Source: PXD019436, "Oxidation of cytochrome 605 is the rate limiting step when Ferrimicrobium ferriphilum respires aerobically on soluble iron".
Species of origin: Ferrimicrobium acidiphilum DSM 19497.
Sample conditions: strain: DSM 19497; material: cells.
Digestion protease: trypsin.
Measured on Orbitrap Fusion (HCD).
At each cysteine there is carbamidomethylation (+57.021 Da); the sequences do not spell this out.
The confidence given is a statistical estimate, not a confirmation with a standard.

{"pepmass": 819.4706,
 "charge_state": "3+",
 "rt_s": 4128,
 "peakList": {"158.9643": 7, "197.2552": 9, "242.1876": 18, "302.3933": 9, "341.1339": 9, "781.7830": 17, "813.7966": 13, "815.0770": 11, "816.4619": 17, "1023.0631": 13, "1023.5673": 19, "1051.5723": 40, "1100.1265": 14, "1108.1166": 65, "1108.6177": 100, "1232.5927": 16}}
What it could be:
1. LKLGSLTLTALLSEAEKDEIVGR (0.60)
Peak labels: y21^2 isotope (1108.6177), y21^2 (1108.1166), y20^2 (1051.5723), y19^2 isotope (1023.5673), b2 (242.1876), y22^3 (781.7830), y7 (816.4619), y19^2 (1023.0631), precursor-NH3^3 (813.7966)